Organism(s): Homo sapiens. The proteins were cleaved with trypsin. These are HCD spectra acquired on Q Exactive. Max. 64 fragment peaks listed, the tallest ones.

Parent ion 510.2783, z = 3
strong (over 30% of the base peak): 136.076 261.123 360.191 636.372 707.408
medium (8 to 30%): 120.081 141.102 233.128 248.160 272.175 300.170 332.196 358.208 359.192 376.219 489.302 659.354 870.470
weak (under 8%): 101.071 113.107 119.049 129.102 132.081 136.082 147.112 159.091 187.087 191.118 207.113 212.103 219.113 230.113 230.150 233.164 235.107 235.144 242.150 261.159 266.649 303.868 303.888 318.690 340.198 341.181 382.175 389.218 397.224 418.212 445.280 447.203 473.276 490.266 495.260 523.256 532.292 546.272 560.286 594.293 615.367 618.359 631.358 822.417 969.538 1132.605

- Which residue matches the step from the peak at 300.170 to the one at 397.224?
  The difference is 97.054, which corresponds to proline (P), residue mass 97.053.

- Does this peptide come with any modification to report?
  Nope.

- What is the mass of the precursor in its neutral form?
  Computed: 1527.813 Da. Method: (m/z − 1.00728) × 3.

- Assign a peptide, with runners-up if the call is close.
  IWPYVYAFLQTK
Reliability: very strong

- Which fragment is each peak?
  immonium Q = 101.071, immonium F = 120.081, y1-H2O = 129.102, immonium Y = 136.076, y1 = 147.112, immonium W = 159.091, internal AF-CO = 191.118, internal YA-CO = 207.113, internal QT-H2O = 212.103, internal AF = 219.113, internal QT = 230.113, y2-H2O = 230.150, internal PY-CO = 233.128, internal FL-CO = 233.164, internal YA = 235.107, internal LQ = 242.150, y2 = 248.160, internal PY = 261.123, internal FL = 261.159, a2 = 272.175, b2 = 300.170, y5++ = 318.690, internal AFL = 332.196, y3-H2O = 358.208, y3-NH3 = 359.192, internal PYV = 360.191, y3 = 376.219, internal YAF = 382.175, internal FLQ = 389.218, b3 = 397.224, internal WPY = 447.203, y4 = 489.302, internal FLQT = 490.266, internal YAFL = 495.260, internal PYVY = 523.256, a4 = 532.292, internal WPYV = 546.272, b4 = 560.286, internal PYVYA = 594.293, y5-H2O = 618.359, a5 = 631.358, y5 = 636.372, b5 = 659.354, y6 = 707.408, b6 = 822.417, y7 = 870.470, y8 = 969.538, y9 = 1132.605

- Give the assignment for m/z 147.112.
  The peak at m/z 147.112 is the ion y1, which here means the last residue (K), charge 1+.

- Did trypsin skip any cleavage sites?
  No missed sites.

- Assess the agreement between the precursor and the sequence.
  Theory gives m/z 510.2781; the error is then +0.3 ppm.